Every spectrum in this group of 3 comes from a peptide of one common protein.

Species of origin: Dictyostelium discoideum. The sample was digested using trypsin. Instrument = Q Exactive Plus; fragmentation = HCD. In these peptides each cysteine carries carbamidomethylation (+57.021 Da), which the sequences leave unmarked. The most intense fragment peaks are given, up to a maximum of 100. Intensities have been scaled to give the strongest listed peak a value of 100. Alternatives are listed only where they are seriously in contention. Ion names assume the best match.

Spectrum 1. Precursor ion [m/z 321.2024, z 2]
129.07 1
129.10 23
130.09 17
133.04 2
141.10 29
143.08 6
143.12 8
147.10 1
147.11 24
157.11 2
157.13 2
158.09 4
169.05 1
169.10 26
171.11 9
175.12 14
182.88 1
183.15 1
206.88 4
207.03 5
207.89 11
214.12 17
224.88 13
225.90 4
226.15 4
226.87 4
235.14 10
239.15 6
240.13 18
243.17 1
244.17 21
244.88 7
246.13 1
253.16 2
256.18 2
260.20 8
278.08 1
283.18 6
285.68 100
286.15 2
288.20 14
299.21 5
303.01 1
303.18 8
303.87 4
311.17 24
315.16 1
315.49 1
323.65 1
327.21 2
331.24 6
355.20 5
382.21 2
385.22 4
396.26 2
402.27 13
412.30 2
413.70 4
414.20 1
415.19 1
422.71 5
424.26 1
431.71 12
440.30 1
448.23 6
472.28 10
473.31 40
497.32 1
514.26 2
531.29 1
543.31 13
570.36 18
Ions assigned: y1-H2O 129.10, y1-NH3 130.09, a2 141.10, internal AA 143.08, y1 147.11, b2 169.10, internal AAA 214.12, b3 240.13, y2-NH3 243.17, y2 260.20, a4 283.18, y6^2+ 285.68, b4 311.17, y3 331.24, b5 382.21, y4 402.27, y5 473.31, y6 570.36
Shortlist:
* APAAAIK, probability 0.99

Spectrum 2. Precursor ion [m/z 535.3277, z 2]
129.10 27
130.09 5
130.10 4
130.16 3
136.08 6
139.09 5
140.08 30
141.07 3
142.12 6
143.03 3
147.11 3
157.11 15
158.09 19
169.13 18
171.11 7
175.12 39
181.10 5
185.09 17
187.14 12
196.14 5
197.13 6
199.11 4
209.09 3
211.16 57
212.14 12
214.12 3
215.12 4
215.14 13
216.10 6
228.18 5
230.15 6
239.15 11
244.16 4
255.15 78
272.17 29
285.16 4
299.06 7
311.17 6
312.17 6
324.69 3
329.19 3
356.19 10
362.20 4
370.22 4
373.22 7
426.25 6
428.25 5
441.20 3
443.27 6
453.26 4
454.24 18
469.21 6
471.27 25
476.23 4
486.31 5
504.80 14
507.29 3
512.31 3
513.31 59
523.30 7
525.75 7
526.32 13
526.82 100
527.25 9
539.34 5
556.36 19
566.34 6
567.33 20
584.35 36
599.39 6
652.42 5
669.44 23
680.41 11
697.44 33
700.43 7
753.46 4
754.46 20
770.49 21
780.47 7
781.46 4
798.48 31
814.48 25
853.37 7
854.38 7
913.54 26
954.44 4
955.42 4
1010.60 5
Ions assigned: y1-H2O 157.11, y1-NH3 158.09, internal TP-CO 171.11, y1 175.12, internal TP-H2O 181.10, internal TL-CO 187.14, internal TL-H2O 197.13, internal TP 199.11, internal VN 214.12, internal TL 215.14, internal NT 216.10, a2 228.18, b2-NH3 239.15, y2-NH3 255.15, y2 272.17, y3-NH3 356.19, b3 370.22, y3 373.22, internal VNTL 428.25, a4 443.27, b4-H2O 453.26, b4-NH3 454.24, b4 471.27, parent-H2O^2+ 526.32, parent-NH3^2+ 526.82, a5 556.36, b5-H2O 566.34, b5-NH3 567.33, b5 584.35, y5 599.39, a6 669.44, b6-NH3 680.41, b6 697.44, y6 700.43, a7 770.49, b7-H2O 780.47, b7-NH3 781.46, b7 798.48, y7 814.48, y8 913.54
Shortlist:
* RVNTLITPR, probability 0.99

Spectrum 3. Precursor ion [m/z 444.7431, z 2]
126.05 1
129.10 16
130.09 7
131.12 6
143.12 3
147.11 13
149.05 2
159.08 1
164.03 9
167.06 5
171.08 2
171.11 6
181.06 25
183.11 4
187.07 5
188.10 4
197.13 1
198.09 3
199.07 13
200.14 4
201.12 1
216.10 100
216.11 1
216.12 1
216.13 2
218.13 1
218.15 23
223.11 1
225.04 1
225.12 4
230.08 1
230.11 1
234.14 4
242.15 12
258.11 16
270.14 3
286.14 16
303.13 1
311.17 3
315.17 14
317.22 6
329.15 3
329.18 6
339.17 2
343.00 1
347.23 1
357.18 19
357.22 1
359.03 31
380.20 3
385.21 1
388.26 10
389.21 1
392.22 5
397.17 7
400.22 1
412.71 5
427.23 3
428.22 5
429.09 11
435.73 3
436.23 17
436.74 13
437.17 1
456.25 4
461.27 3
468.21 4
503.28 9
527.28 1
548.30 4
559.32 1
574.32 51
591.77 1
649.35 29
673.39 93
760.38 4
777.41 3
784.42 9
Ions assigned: y1-H2O 129.10, y1-NH3 130.09, internal VA-CO 143.12, y1 147.11, internal AD-CO 159.08, internal VA 171.11, internal AD 187.07, a2 188.10, b2-H2O 198.09, b2-NH3 199.07, y2-H2O 200.14, y2-NH3 201.12, b2 216.10, y2 218.15, internal AVA 242.15, internal ADA 258.11, internal VAD 286.14, b3 315.17, y3 317.22, internal VADA 357.18, y4 388.26, y8-H2O^2+ 392.22, parent-NH3^2+ 436.23, y5 503.28, y6 574.32, y7 673.39, y8-NH3 784.42
Shortlist:
* SQVADAVAK, probability 0.99

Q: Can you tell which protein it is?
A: Large ribosomal subunit protein uL23 (rpl23a, Q54BQ3).

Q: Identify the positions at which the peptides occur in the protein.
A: APAAAIK (27-33), SQVADAVAK (120-128), RVNTLITPR (136-144).

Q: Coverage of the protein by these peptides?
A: They cover 25 of 169 residues (15%).